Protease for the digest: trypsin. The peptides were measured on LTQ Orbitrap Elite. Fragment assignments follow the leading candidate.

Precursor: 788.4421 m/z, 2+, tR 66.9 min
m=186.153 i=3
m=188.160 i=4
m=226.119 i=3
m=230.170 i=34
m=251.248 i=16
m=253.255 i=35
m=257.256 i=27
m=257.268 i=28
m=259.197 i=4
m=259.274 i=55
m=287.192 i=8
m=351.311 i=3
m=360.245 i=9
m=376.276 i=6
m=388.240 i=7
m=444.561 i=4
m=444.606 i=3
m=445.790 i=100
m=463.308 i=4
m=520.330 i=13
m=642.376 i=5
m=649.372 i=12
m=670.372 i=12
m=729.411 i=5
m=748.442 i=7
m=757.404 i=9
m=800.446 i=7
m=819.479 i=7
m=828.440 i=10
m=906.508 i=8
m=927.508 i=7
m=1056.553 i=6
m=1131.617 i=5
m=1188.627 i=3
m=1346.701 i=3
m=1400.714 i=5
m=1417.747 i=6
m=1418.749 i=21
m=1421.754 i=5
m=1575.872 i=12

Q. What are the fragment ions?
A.
230.170  intact tag
259.197  a(1)
287.192  b(1)
360.245  a(2)
376.276  y(1)
388.240  b(2)
463.308  y(2)
520.330  y(3)
642.376  a(5)
649.372  y(4)
670.372  b(5)
729.411  a(6)
748.442  y(5)
757.404  b(6)
800.446  a(7)
819.479  y(6)
828.440  b(7)
906.508  y(7)
927.508  b(8)
1056.553  b(9)
1131.617  y(9)
1575.872  parent

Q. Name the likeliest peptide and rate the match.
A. [+229.1629]-GTGPQSAVEGSK[+229.1629], almost certain, 99%

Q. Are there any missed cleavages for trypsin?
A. No.